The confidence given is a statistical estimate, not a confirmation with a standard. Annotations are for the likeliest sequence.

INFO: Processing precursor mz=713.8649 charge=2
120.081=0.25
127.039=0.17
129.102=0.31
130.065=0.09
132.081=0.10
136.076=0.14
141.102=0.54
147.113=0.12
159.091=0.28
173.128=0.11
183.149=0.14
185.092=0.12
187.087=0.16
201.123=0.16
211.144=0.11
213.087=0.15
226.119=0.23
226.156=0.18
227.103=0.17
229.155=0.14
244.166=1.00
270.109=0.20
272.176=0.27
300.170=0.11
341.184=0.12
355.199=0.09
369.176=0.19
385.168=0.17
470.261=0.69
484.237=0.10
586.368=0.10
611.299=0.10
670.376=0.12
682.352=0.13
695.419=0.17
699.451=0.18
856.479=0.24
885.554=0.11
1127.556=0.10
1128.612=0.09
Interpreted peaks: y1-H2O = 129.102, y1 = 147.113, imm(W) = 159.091, y2-H2O = 226.156, y2 = 244.166, a2 = 272.176, b2 = 300.170, y3-H2O = 355.199, y4 = 470.261, y6 = 670.376, y10 = 1127.556
Peptide matches:
1) LWDDNLSIPEPK: 0.90
Mods: none
Mass error: +0.9 ppm
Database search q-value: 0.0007
Neutral mass: 1425.715 Da

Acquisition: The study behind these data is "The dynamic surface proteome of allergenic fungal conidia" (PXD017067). Conditions of this sample: organism: Alternaria alternata; material: resting conidia. Enzyme: trypsin. Measurements were performed with Q Exactive as the instrument.